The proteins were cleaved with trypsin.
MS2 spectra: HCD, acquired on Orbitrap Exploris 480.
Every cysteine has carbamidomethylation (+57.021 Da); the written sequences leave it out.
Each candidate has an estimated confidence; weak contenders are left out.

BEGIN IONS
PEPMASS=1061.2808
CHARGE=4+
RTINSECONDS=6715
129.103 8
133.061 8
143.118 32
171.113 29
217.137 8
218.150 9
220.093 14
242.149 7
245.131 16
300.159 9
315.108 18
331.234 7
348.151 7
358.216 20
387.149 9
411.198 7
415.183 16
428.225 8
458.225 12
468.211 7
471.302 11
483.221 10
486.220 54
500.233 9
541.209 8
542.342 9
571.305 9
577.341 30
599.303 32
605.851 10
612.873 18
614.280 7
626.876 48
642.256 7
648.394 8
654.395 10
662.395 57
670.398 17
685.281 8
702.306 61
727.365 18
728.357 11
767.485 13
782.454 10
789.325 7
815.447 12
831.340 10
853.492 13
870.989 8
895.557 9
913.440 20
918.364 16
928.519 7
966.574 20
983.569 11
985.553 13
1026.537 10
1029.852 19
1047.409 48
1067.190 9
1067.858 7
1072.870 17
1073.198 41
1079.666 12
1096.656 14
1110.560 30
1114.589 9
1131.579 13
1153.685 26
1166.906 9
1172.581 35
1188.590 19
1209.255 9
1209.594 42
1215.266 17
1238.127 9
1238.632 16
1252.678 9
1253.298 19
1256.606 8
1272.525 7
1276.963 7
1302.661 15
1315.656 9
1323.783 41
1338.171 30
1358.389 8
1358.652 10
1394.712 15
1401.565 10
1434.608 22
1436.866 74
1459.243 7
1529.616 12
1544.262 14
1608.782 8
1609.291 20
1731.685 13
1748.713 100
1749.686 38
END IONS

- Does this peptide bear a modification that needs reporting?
  None.

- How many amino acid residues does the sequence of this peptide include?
  Length: 37 residues.

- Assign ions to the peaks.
  y2 +AK 218.150; y3 +I 331.234; y7 815.447; y8 +I 928.519; y9 +G 985.553; y10 +E 1114.589; y15++ 870.989; y20++ 1188.590; y21++ +V 1238.127; y22++ +E 1302.661; y23++ +A 1338.171; y24++ +L 1394.712; y27++ +GNQ 1544.262; y27+++ 1029.852; y28++ +E 1608.782; y28+++ 1072.870; y29+++ +L 1110.560; y30+++ +W 1172.581; y31+++ +Q 1215.266; b2 +AV 171.113; b3 +E 300.159; b4 +D 415.183; b5 +A 486.220; b6 +I 599.303; b7 +Q 727.365; b8 +W 913.440; b9 +L 1026.537; y1-H2O 129.103; b5-H2O 468.211; a2 143.118; a5 458.225; a6 571.305; y28+++ isotope 1073.198; y21++ isotope 1238.632; y28++ isotope 1609.291

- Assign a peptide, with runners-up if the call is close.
  AVEDAIQWLEGNQLAEVDEFEDKQKELEGICNPIIAK (confidence 0.99)

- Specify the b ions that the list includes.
  b2, b3, b4, b5, b6, b7, b8 and b9.

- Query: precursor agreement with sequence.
  The deviation from the calculated m/z of 1061.2782 is +2.4 ppm.

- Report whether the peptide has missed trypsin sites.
  2, on the C-terminal side of K23 and K25.